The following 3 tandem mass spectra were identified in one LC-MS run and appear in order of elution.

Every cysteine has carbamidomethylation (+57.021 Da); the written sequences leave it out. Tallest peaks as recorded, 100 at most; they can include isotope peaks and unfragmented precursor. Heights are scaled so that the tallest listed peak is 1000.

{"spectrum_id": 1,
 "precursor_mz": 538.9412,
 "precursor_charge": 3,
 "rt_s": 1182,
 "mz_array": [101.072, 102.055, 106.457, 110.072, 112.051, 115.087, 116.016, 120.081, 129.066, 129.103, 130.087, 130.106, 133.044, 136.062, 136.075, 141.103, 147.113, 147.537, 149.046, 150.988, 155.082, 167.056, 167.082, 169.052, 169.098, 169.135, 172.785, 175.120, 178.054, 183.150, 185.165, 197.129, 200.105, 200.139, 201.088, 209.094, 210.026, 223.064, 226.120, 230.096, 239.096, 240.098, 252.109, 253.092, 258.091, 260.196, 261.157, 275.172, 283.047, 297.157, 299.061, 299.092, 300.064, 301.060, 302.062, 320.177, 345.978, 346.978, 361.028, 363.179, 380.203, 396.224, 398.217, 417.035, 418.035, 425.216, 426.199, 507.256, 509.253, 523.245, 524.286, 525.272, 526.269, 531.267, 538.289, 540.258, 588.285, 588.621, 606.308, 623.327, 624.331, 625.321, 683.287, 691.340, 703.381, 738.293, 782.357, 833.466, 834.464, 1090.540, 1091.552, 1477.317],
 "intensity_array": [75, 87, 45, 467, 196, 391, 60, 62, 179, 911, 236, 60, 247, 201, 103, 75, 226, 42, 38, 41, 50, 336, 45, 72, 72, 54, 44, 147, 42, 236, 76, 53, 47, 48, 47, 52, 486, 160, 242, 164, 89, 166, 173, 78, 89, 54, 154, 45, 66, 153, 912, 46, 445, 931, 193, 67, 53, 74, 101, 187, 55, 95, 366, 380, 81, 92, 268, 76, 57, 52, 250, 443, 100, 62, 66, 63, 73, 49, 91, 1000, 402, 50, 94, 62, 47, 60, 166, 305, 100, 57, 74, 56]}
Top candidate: VPAGAQ[Deamidated]PCPLPQHNK, probability 90%; or VPAGAQPCPLPQHNK with an M+1 precursor, probability 10%
Deamidation and a 13C precursor both add about 1 Da.
Formula: C70H111N21O21S; Precursor error: +2.1 ppm; Order taken from the database: V1-P2, A3-A5, P7-C8, P9-L10, P11-Q12
Interpreted peaks (top candidate): y1 = 147.113 | y2 = 261.157 | y3 = 398.217 | y5 = 623.327 | y7 = 833.466 | y9 = 1090.540 | b2 = 197.129 | b5 = 396.224 | b6 = 525.272 | b8 = 782.357 | y1-18 = 129.103 | y1-17 = 130.087 | y3-18 = 380.203 | y4-17 = 509.253 | y5-17 = 606.308 | b6-18 = 507.256 | a2 = 169.135 | AGA internal = 200.105 | PAG internal = 226.120 | PAGA internal = 297.157 | PQH internal = 363.179 | PAGAQ[Deamidated] internal = 426.199 | imm. Q = 101.072 | imm. H = 110.072 | imm. C(cam) = 133.044 | y1-18 13C = 130.106 | y5 13C = 624.331 | y7 13C = 834.464 | y9 13C = 1091.552

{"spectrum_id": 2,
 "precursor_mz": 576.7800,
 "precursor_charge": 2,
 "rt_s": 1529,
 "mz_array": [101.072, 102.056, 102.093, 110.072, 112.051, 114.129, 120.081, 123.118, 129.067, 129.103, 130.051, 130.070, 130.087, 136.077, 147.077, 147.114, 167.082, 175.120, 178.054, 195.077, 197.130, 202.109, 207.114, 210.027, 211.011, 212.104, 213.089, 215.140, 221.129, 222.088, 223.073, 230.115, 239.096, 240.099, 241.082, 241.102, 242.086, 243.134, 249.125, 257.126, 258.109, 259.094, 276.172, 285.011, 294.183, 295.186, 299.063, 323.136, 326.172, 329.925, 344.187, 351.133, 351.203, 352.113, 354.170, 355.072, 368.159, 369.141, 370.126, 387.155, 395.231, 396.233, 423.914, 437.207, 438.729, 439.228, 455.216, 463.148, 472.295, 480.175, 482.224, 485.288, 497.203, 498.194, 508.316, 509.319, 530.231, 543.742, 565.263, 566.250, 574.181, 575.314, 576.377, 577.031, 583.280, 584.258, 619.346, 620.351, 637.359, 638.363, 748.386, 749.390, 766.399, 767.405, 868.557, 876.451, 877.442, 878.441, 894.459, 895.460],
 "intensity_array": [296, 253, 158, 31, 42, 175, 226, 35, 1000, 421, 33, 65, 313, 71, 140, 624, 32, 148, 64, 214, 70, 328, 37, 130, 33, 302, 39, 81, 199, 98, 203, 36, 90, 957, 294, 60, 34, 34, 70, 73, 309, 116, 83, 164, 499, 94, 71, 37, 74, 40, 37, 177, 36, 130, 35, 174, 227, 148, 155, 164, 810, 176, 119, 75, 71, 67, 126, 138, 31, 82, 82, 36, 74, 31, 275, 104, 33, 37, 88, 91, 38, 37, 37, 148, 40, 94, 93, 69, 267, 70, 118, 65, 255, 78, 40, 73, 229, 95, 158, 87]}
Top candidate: EQQEEITFK with an M+1 precursor, probability 90%
Formula: C50H78N12O19; Order taken from the database: E1-Q2
Interpreted peaks: y1 = 147.114 | y2 = 294.183 | y3 = 395.231 | y4 = 508.316 | y5 = 637.359 | y6 = 766.399 | y7 = 894.459 | b2 = 258.109 | y1-18 = 129.103 | y1-17 = 130.087 | y2-18 = 276.172 | y5-18 = 619.346 | y6-18 = 748.386 | y7-18 = 876.451 | y7-17 = 877.442 | y7-18(2+) = 438.729 | b2-18 = 240.099 | b2-17 = 241.082 | b3-18 = 368.159 | b3-17 = 369.141 | b4-18 = 497.203 | a1 = 102.056 | a2 = 230.115 | IT-18 internal = 197.130 | IT internal = 215.140 | TF-28 internal = 221.129 | EI internal = 243.134 | TF internal = 249.125 | QQ internal = 257.126 | EE internal = 259.094 | QEE internal = 387.155 | imm. Q = 101.072 | imm. F = 120.081 | b2-18 13C = 241.102 | b2-17 13C = 242.086 | y2 13C = 295.186 | y3 13C = 396.233 | y7-18(2+) 13C = 439.228 | y4 13C = 509.319 | y5-18 13C = 620.351 | y5 13C = 638.363 | y6-18 13C = 749.390 | y6 13C = 767.405 | y7-17 13C = 878.441 | y7 13C = 895.460

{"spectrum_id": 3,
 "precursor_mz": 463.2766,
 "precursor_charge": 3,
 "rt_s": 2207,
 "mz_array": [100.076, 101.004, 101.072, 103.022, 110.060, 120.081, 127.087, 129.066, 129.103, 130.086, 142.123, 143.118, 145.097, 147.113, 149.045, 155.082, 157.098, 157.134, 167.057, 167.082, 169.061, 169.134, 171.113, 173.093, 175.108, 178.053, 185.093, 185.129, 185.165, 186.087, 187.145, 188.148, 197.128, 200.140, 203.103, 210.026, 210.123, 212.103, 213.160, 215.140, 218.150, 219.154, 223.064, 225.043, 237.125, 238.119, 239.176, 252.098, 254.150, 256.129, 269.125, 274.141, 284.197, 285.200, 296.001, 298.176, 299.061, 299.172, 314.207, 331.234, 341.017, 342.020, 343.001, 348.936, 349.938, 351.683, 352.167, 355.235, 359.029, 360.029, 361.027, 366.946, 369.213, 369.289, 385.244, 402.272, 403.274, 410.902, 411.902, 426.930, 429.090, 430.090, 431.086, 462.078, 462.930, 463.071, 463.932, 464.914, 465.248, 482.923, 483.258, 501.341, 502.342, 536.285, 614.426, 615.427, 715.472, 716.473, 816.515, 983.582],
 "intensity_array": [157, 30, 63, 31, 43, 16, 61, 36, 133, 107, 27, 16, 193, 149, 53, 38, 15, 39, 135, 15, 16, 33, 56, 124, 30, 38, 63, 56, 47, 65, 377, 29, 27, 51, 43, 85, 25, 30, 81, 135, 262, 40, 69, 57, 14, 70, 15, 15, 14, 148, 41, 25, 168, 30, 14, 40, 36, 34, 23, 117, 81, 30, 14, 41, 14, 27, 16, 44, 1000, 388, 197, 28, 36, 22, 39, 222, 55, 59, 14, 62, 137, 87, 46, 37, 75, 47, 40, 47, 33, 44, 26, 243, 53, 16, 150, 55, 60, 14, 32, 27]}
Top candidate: ATTIGQTTLVAIAK, probability 99%
Formula: C61H110N16O20; Precursor error: -0.2 ppm; Order taken from the database: A1-T2, I4-Q6
Interpreted peaks: y1 = 147.113 | y2 = 218.150 | y3 = 331.234 | y4 = 402.272 | y5 = 501.341 | y6 = 614.426 | y7 = 715.472 | y8 = 816.515 | b2 = 173.093 | b3 = 274.141 | y1-18 = 129.103 | y1-17 = 130.086 | y2-18 = 200.140 | y3-17 = 314.207 | y4-17 = 385.244 | y10-18 = 983.582 | b2-18 = 155.082 | b3-18 = 256.129 | b4-18 = 369.213 | a2 = 145.097 | LVA internal = 284.197 | IGQ internal = 299.172 | VAIA internal = 355.235 | imm. Q = 101.072 | y2 13C = 219.154 | LVA internal 13C = 285.200 | y4 13C = 403.274 | y5 13C = 502.342 | y6 13C = 615.427 | y7 13C = 716.473

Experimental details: The specimen is from Homo sapiens. Experimental condition: material: ejaculated spermatozoa. The sample was digested using trypsin. MS/MS fragmentation: HCD.